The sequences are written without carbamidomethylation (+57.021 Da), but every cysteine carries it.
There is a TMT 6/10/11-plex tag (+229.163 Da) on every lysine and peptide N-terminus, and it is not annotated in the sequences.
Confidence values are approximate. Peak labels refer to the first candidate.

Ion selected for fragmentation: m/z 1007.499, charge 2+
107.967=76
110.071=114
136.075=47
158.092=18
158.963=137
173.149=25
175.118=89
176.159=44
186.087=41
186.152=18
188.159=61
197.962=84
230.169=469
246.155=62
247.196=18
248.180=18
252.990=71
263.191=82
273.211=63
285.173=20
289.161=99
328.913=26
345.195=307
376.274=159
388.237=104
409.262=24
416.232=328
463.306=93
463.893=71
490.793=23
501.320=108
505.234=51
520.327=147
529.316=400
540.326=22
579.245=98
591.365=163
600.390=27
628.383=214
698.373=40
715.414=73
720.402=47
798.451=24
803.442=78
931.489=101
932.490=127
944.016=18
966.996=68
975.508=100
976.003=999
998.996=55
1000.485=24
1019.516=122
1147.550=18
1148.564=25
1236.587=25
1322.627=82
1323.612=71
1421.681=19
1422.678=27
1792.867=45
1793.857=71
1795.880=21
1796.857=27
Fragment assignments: tag ion (230.169) | b1 (345.195) | y1 (376.274) | a2 (388.237) | b2 (416.232) | y2 (463.306) | a3 (501.320) | y3 (520.327) | b3 (529.316) | y4 (591.365) | a4 (600.390) | b4 (628.383) | b5 (715.414) | y5 (720.402) | b6-H2O (798.451) | y6-CH4SO (803.442) | b7 (931.489) | y7-CH4SO (932.490) | precursor-CH4SO^2+ (975.508) | precursor-NH3^2+ (998.996) | y8-CH4SO (1019.516) | y11-CH4SO (1322.627) | y12-CH4SO (1421.681) | y12-CH4SO M+1 (1422.678)
ID: DALVSTDSEM[+15.9949]EAGSK
Assignment confidence: very strong
Modifications: oxidation on M10; Molecular formula: C77[13C]8H142N18[15N]2O33S; Explained intensity: 53%; Bond coverage: 11 of 14; Protein match: Rho GTPase-activating protein 25 (Arhgap25, Q8BYW1); Protein's organism: Mus musculus; Precursor neutral mass: 2012.983 Da

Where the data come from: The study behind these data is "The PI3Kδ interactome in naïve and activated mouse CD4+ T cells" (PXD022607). This one is from Mus musculus. Experimental condition: material: CD4+ T cell blasts; extract: streptavidin affinity purification; mixed: p110δ-AviTag vs control pull-down, unstimulated vs TCR-stimulated. The peptides result from digestion with trypsin. Note that the data were acquired on Q Exactive Plus with HCD fragmentation.